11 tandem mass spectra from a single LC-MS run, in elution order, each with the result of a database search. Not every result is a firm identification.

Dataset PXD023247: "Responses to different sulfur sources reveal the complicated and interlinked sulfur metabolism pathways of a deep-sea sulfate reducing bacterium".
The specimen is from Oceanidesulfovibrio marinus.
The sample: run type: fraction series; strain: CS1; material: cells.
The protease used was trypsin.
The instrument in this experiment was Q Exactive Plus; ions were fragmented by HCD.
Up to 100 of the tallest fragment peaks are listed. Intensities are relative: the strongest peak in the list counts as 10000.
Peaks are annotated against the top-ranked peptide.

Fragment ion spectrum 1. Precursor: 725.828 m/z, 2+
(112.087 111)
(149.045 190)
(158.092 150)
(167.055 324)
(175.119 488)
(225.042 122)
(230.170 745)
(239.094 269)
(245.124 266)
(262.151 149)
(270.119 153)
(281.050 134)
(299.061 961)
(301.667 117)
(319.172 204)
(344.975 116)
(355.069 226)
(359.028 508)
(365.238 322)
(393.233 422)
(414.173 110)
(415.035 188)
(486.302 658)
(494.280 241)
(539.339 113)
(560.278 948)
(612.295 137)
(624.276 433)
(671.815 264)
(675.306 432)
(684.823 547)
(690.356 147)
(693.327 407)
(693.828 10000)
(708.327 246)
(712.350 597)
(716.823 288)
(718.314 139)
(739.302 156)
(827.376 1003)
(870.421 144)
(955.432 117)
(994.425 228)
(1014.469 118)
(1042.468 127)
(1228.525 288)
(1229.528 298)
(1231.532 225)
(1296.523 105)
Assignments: 693.828 parent-CH4SO^2, 827.376 b4, 560.278 y5-CH4SO, 230.170 whole tag, 712.350 b3, 175.119 y1, 624.276 y5, 675.306 y6-CH4SO, 393.233 b1, 365.238 a1, 716.823 parent-H2O^2, 245.124 y2-NH3, 494.280 b2, 994.425 y8-CH4SO, 739.302 y6, 158.092 y1-NH3, 262.151 y2, 1042.468 b6, 1014.469 a6, 955.432 b5, 112.087 imm(R-NH3)
Sequence: (tmt)-YTW(diox)DQSM(ox)SR - 90%
Modified residues: a TMT 6/10/11-plex tag on the N-terminus, dioxidation on W3 and oxidation on M7
Matched intensity: 70%
Residues whose order the peaks leave open: none

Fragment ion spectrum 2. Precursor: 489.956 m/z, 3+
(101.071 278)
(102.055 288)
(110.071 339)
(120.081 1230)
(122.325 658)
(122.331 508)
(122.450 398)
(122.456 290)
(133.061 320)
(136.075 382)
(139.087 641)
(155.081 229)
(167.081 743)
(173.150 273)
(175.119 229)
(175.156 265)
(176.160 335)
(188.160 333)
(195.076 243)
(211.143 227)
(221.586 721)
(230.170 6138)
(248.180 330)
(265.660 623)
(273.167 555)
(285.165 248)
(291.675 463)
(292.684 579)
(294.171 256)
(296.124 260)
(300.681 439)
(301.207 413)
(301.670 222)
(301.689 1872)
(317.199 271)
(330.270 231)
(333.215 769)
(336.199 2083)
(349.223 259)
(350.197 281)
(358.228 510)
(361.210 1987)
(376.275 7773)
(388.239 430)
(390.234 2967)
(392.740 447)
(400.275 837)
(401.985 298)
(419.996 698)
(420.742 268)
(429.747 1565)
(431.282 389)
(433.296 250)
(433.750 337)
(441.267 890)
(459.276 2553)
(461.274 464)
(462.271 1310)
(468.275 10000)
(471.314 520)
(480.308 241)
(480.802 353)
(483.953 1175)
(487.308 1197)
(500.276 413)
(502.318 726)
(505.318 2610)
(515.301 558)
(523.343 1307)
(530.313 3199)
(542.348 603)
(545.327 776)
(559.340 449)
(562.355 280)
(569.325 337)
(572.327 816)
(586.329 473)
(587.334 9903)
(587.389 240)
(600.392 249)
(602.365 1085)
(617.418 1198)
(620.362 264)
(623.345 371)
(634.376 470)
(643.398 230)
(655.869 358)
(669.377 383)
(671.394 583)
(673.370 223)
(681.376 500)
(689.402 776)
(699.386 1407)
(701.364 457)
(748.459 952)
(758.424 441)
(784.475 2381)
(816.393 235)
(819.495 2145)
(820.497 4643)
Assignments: 587.334 b5, 376.275 y1, 230.170 whole tag, 530.313 b4, 505.318 y2, 459.276 b3, 784.475 y5, 336.199 y4^2, 301.689 y3^2, 487.308 y2-H2O, 483.953 parent-H2O^3, 602.365 y3, 441.267 y6^2, 502.318 a4, 671.394 y4, 292.684 y3-H2O^2, 559.340 a5, 392.740 y5^2, 388.239 b2, 431.282 a3, 569.325 b5-H2O, 102.055 imm(E), 296.124 int(S(-h2o)PE)
Sequence: (tmt)-GTAAGPLS(-h2o)PEK(tmt) - 80% or none of these - 20%

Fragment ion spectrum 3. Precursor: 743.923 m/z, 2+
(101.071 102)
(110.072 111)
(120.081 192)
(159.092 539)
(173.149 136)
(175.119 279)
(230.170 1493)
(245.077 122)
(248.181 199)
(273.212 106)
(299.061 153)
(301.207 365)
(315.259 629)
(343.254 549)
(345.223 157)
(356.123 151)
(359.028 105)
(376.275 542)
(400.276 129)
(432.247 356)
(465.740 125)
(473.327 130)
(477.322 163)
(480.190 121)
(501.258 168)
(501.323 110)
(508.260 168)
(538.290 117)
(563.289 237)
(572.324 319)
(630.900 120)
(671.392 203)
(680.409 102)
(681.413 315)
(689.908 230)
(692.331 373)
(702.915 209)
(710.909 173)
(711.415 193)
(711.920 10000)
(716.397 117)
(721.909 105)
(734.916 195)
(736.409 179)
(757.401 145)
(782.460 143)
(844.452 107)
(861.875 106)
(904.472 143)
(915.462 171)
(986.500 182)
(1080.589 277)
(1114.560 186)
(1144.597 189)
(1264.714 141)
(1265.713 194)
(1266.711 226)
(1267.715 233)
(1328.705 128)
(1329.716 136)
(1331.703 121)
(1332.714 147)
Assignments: 711.920 parent-CH4SO^2, 230.170 whole tag, 315.259 a1, 343.254 b1, 376.275 y1, 681.413 y4, 1080.589 y9-CH4SO, 734.916 parent-H2O^2, 120.081 imm(F), 477.322 y2, 782.460 y5, 473.327 a3, 400.276 b2, 501.323 b3
Sequence: (tmt)-IGTGM(ox)TGFTK(tmt) - 90%
Modified residues: a TMT 6/10/11-plex tag on the N-terminus, oxidation on M5 and a TMT 6/10/11-plex tag on K10
Matched intensity: 63%
Residues whose order the peaks leave open: G4-M5, G7-F8

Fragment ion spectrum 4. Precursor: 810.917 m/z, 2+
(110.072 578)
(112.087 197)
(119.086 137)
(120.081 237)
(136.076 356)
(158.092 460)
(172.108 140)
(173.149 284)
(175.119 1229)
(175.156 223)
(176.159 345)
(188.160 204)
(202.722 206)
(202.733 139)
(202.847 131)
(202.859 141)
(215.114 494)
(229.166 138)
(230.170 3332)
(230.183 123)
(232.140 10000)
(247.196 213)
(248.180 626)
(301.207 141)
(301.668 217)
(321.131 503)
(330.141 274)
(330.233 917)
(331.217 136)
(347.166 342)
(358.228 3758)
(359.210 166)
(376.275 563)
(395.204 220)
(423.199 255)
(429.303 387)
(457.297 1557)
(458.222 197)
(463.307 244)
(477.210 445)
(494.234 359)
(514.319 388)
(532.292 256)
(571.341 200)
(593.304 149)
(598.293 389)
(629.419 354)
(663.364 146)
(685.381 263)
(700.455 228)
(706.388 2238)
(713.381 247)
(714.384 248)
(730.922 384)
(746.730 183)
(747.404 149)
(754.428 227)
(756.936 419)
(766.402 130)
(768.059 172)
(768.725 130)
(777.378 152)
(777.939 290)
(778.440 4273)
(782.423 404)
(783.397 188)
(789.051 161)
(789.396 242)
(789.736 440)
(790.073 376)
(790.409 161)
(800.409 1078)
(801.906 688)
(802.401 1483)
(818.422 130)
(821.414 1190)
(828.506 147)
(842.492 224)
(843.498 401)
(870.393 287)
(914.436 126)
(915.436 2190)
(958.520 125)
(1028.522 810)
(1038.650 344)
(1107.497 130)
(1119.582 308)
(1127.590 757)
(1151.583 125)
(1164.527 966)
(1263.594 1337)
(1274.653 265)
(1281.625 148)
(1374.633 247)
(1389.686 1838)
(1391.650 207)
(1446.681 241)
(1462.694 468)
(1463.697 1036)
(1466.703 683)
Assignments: 232.140 y2, 358.228 b1, 230.170 whole tag, 706.388 y6, 915.436 b7, 1389.686 b11, 457.297 b2, 802.401 parent-NH3^2, 1263.594 y12, 175.119 y1, 821.414 y7, 800.409 b6, 1164.527 y11, 330.233 a1, 1028.522 b8, 1127.590 b9, 801.906 parent-H2O^2, 215.114 y2-NH3, 158.092 y1-NH3, 477.210 y4-NH3, 514.319 b3, 429.303 a2, 494.234 y4, 347.166 y3, 330.141 y3-NH3, 1274.653 b10, 685.381 b5, 120.081 imm(F), 571.341 b4, 112.087 imm(R-NH3), 593.304 y5, 1107.497 y10
Sequence: (tmt)-QVGGNDDLVFDGR - 99%
Modified residues: a TMT 6/10/11-plex tag on the N-terminus
Matched intensity: 64%
Residues whose order the peaks leave open: none

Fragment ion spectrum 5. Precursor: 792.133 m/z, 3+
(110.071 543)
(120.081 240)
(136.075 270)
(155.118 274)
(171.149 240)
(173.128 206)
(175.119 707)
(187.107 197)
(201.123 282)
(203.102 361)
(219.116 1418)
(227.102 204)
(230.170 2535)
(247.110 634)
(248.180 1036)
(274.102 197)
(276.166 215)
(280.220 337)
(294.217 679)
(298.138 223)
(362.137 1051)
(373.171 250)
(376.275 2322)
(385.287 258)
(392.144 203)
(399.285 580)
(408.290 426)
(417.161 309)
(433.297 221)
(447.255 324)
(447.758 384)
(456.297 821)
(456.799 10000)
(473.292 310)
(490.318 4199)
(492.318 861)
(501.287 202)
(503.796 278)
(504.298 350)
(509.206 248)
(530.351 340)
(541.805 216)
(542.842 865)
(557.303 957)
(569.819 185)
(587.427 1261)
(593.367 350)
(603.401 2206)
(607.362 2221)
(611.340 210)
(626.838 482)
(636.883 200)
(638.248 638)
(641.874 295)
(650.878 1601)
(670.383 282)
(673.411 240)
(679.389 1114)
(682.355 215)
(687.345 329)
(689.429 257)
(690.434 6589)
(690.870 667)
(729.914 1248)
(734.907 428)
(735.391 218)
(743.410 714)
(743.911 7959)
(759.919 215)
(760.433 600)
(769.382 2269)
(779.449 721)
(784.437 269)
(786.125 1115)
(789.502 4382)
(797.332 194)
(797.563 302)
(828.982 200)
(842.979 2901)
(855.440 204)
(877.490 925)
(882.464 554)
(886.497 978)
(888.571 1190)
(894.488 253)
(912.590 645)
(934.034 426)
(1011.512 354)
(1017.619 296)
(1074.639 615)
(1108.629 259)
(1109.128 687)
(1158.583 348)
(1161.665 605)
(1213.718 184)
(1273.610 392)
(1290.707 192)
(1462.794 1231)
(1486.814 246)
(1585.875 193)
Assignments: 456.799 b4^2, 743.911 b10^2, 690.434 y4, 789.502 y5, 490.318 y2, 842.979 b12^2, 230.170 whole tag, 376.275 y1, 607.362 b7^2, 603.401 y3, 650.878 b8^2, 587.427 b1, 1462.794 y12, 888.571 y6, 786.125 parent-H2O^3, 679.389 b9^2, 886.497 b13^2, 877.490 b13-H2O^2, 542.842 b6^2, 492.318 b5^2, 294.217 b1^2, 912.590 b4, 1074.639 y8, 1161.665 y9, 399.285 b3^2, 734.907 b10-H2O^2, 934.034 b14-H2O^2, 473.292 y2-NH3, 417.161 int(N(deam)ATE), 797.563 b3, 1017.619 y7, 641.874 b8-H2O^2, 670.383 b9-H2O^2, 201.123 int(SL), 784.437 b11-H2O^2, 894.488 y15^2, 373.171 int(SGEV), 1486.814 b10, 673.411 y4-NH3, 735.391 b10-NH3^2, 173.128 int(SL-CO), 187.107 int(VS), 274.102 int(ESG), 1585.875 b11, 1290.707 y10, 1213.718 b7
Sequence: (tmt)-K(tmt)PIN(deam)ATESGEVVSLNK(tmt) - 99%
Modified residues: a TMT 6/10/11-plex tag on the N-terminus, a TMT 6/10/11-plex tag on K1, deamidation on N4 and a TMT 6/10/11-plex tag on K16
Matched intensity: 72%
Residues whose order the peaks leave open: P2-I3

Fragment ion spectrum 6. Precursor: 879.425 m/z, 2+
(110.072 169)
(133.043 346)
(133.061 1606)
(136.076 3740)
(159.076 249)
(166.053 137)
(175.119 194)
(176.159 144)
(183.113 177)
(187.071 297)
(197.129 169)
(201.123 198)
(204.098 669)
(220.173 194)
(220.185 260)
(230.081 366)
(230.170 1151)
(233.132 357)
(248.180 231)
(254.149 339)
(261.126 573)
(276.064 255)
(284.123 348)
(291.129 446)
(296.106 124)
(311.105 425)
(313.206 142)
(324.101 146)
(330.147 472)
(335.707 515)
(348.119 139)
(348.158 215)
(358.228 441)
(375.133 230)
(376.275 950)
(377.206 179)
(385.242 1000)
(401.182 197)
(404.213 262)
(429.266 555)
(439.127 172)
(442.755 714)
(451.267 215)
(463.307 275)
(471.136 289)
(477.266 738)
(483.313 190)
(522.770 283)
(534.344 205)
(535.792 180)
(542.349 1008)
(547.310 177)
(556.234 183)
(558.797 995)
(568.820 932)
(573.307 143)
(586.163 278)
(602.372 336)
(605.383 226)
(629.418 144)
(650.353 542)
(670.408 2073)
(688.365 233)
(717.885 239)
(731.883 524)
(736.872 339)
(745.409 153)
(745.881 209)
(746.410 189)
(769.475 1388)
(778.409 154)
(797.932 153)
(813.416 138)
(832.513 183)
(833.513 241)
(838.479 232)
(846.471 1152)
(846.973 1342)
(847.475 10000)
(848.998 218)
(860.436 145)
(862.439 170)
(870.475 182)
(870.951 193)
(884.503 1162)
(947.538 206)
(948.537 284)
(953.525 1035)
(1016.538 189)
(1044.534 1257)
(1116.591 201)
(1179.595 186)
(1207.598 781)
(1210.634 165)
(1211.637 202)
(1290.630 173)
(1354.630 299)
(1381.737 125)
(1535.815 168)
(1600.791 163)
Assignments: 136.076 imm(Y), 670.408 b4, 133.061 y1, 769.475 b5, 1044.534 b7, 884.503 b6, 230.170 whole tag, 542.349 b3, 1207.598 b8, 204.098 y2, 429.266 b2, 330.147 int(M(ox)LS-H2O), 291.129 y3, 358.228 b1, 133.043 imm(C(cam)), 1354.630 b9, 187.071 y2-NH3, 471.136 int(C(cam)YM(ox)), 586.163 int(DC(cam)YM(ox)), 404.213 y4, 375.133 int(VDC(cam)), 348.158 int(M(ox)LS), 1016.538 a7, 1179.595 a8, 1290.630 b9-CH4SO, 439.127 int(DC(cam)Y)
Sequence: (tmt)-QALQVDC(cam)YM(ox)LSAN - 99%
Modified residues: a TMT 6/10/11-plex tag on the N-terminus, carbamidomethylation on C7 and oxidation on M9
Matched intensity: 37%
Residues whose order the peaks leave open: none

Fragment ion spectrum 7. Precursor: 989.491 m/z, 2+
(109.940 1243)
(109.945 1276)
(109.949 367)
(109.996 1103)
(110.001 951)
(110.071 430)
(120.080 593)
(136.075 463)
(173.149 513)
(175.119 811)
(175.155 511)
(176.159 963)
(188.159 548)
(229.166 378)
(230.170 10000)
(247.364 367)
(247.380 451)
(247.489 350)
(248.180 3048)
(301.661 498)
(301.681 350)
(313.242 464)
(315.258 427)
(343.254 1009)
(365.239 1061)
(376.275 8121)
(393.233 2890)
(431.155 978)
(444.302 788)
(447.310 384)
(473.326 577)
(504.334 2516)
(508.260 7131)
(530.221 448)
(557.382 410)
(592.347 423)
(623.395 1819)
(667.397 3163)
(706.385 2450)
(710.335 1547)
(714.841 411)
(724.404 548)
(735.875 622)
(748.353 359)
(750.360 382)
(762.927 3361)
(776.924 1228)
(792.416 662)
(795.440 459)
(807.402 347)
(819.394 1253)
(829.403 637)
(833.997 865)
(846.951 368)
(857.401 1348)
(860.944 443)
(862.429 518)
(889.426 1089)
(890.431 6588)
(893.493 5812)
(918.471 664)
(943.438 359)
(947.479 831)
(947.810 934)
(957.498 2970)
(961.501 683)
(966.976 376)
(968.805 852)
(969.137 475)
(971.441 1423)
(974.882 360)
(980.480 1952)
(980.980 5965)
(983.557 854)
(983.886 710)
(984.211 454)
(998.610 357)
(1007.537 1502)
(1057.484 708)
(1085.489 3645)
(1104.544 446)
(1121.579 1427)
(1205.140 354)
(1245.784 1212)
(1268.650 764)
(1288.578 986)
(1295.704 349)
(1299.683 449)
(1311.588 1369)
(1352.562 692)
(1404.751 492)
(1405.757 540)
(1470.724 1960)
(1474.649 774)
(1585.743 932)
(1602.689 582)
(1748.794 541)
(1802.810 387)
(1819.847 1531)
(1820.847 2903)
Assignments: 230.170 whole tag, 376.275 y1, 508.260 b2, 980.980 parent-NH3^2, 893.493 y5, 1085.489 b6, 667.397 y3, 393.233 b1, 504.334 y2, 1470.724 y9, 980.480 parent-H2O^2, 710.335 b3, 1007.537 y6, 1121.579 y7, 971.441 b5, 1311.588 b8, 857.401 b4, 365.239 a1, 1585.743 y10, 1474.649 b9, 1268.650 y8, 829.403 a4, 120.080 imm(F), 136.075 imm(Y), 1104.544 y7-NH3
Sequence: (tmt)-YDW(ox)FNNPEYQK(tmt) - 90%
Modified residues: a TMT 6/10/11-plex tag on the N-terminus, oxidation on W3 and a TMT 6/10/11-plex tag on K11
Matched intensity: 50%
Residues whose order the peaks leave open: P7-E8

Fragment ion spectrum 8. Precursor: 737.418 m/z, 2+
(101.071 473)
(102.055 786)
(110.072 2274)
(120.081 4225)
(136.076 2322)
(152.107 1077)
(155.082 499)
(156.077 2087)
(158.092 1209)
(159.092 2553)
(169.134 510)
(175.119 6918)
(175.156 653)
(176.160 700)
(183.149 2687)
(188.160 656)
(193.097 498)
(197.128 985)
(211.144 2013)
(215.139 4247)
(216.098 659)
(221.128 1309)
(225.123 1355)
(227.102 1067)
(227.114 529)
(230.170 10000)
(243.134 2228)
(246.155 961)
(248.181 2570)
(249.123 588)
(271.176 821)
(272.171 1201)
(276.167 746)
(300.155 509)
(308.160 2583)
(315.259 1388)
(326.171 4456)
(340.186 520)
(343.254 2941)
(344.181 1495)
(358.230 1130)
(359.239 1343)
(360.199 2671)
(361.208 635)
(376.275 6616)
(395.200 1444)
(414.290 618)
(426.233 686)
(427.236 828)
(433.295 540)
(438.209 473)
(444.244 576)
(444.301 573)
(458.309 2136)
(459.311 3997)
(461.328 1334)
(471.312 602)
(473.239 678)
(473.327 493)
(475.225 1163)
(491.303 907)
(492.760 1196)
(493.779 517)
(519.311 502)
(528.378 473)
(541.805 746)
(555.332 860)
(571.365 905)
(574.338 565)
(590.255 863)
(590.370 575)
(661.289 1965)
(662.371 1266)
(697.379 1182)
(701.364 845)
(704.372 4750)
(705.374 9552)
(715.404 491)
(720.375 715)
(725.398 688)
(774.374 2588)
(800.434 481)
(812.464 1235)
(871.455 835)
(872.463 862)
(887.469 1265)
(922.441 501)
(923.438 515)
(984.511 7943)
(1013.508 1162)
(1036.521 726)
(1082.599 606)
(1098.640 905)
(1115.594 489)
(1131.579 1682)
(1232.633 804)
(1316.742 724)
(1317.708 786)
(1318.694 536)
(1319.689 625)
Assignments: 230.170 whole tag, 175.119 y1, 343.254 b1, 159.092 imm(W), 1131.579 y10, 315.259 a1, 359.239 y3, 662.371 b3, 812.464 y8, 158.092 y1-NH3, 1013.508 y9-NH3, 271.176 y2-NH3, 102.055 imm(E), 444.301 b2, 715.404 y7, 1115.594 b8
Sequence: (tmt)-LTW(diox)PGAVEALR - 90%
Modified residues: a TMT 6/10/11-plex tag on the N-terminus and dioxidation on W3
Matched intensity: 22%
Residues whose order the peaks leave open: G5-E8, A9-L10

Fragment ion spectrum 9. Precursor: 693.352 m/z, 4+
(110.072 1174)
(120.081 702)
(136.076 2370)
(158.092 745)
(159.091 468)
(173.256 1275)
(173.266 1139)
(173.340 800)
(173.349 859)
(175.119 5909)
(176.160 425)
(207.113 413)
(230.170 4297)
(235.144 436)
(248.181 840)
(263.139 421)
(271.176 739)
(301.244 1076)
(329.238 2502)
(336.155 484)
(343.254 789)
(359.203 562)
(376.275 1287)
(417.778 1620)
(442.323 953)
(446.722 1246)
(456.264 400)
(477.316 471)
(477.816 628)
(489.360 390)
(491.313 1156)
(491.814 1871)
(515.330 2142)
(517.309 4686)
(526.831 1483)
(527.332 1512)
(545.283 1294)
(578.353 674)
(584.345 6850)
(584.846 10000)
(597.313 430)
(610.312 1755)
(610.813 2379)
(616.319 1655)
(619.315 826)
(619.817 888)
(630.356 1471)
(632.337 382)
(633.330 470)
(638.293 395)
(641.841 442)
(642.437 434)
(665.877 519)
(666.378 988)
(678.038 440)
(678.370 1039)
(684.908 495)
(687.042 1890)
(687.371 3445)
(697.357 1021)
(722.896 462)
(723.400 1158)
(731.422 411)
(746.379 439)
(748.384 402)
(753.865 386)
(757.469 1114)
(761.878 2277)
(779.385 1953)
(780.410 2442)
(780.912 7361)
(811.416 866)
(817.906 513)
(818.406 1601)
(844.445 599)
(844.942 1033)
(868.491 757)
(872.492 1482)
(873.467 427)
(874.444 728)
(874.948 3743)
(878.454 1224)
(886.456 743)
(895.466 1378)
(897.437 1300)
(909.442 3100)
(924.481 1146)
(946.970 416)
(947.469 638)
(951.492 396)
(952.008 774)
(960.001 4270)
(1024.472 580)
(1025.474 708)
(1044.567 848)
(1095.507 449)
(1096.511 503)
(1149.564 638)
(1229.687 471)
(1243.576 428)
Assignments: 175.119 y1, 230.170 whole tag, 136.076 imm(Y), 761.878 b11^2, 779.385 y6, 616.319 y5, 897.437 b14^2, 545.283 y4, 878.454 y7, 110.072 imm(H), 697.357 b10^2, 811.416 b12^2, 868.491 b5, 158.092 y1-NH3, 947.469 b15^2 iso1, 1149.564 y10, 359.203 y3, 633.330 b9^2, 159.091 imm(W), 946.970 b15^2, 731.422 b4
Sequence: (tmt)-WTITHPENGQEVN(deam)GVVYAWSPR - 95%
Modified residues: a TMT 6/10/11-plex tag on the N-terminus and deamidation on N13
Matched intensity: 22%
Residues whose order the peaks leave open: W1-T4, P6-G9, N13-G14, S20-P21

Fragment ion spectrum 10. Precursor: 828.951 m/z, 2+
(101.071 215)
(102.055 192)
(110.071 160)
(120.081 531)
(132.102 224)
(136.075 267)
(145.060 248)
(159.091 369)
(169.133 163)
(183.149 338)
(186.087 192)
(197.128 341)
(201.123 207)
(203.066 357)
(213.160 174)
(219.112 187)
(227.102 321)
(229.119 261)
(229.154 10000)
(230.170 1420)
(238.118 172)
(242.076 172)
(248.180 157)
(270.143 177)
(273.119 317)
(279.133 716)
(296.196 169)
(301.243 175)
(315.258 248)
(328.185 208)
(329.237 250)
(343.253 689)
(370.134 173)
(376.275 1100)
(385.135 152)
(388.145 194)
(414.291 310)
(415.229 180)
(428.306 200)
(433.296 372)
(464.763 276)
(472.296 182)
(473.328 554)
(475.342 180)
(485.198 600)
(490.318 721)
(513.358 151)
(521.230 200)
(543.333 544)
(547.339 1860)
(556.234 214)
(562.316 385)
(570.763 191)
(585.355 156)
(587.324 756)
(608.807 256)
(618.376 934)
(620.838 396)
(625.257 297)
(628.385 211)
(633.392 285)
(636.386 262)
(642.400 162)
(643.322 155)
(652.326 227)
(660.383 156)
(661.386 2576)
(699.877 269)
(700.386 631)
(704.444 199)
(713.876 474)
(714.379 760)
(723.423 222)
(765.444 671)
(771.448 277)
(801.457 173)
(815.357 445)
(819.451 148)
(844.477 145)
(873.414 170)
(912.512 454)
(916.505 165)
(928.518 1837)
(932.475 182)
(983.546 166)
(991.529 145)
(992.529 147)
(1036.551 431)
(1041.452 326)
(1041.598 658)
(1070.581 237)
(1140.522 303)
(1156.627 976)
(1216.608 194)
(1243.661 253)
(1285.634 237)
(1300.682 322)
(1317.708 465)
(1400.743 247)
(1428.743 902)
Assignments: 229.154 y2, 928.518 b6, 230.170 whole tag, 1156.627 b8, 1428.743 b11, 587.324 b3, 343.253 b1, 1041.598 b7, 1300.682 b10, 273.119 int(SGQ), 1243.661 b9, 315.258 a1, 1400.743 a11, 1070.581 y10, 132.102 y1, 101.071 imm(Q), 328.185 int(VLD), 388.145 int(DSGQ), 102.055 imm(E), 472.296 b2
Sequence: (tmt)-IEDLEVLDSGQPL - 99%
Modified residues: a TMT 6/10/11-plex tag on the N-terminus
Matched intensity: 41%
Residues whose order the peaks leave open: L4-V6

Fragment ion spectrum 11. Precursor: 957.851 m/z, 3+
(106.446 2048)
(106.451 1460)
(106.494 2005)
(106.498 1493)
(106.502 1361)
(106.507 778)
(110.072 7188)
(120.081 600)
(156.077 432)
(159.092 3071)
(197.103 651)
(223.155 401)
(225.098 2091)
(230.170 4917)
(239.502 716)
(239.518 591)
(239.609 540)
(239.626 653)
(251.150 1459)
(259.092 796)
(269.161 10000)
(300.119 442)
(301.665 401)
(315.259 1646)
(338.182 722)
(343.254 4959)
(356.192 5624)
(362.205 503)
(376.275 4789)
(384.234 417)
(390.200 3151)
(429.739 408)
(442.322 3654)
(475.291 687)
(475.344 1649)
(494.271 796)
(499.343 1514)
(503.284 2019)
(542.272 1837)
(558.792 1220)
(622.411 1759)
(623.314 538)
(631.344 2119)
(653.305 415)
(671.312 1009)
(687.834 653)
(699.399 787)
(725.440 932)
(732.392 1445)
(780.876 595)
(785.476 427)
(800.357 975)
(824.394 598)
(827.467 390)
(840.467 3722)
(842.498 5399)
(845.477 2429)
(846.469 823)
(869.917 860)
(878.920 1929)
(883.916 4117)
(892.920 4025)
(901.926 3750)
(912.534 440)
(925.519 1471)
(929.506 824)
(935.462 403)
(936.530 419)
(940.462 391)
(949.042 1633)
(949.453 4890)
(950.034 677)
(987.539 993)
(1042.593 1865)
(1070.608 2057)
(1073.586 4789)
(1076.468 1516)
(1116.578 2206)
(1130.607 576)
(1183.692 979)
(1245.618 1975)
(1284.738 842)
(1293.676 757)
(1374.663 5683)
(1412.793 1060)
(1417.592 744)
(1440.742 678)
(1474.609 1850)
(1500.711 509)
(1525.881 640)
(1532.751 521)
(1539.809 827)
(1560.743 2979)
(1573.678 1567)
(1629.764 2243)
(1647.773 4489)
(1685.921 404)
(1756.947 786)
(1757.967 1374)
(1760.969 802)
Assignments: 110.072 imm(H), 343.254 b1, 230.170 whole tag, 376.275 y1, 840.467 b6-H2O, 1042.593 b8, 315.259 a1, 929.506 b7, 846.469 y5, 699.399 y4, 120.081 imm(F)
Sequence: (tmt)-IAVNC(cam)AALPDSLLESELFGHEK(tmt) - 45% or none of these - 55%